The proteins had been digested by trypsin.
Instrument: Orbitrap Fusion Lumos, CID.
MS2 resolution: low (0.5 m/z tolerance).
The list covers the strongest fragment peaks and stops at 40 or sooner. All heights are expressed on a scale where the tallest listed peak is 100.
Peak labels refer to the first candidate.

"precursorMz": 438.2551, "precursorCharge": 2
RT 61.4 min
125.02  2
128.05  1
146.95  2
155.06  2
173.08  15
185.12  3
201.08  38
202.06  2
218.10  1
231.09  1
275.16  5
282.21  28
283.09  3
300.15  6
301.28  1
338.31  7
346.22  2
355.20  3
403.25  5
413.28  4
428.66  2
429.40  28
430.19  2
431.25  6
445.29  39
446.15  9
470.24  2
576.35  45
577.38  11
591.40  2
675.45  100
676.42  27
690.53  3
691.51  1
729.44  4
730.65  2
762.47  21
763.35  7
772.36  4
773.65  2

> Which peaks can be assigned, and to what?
[(173.08, "a2"), (201.08, "b2"), (275.16, "y3"), (282.21, "b3-18"), (300.15, "b3"), (338.31, "y7^2"), (403.25, "a4"), (413.28, "b4-18"), (429.40, "precursor-18^2"), (431.25, "b4"), (445.29, "y5"), (446.15, "y5 isotope"), (470.24, "b5-18"), (576.35, "y6"), (577.38, "y6 isotope"), (675.45, "y7"), (676.42, "y7 isotope"), (729.44, "b8"), (762.47, "y8"), (763.35, "y8 isotope")]

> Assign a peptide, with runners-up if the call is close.
- LSVMGLGAK (prob. 0.99)

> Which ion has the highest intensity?
m/z 675.45 is y7: the last 7 residues (VMGLGAK), charge 1+.

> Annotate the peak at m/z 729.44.
Identity of m/z 729.44: b8 - the first 8 residues (LSVMGLGA), charge 1+.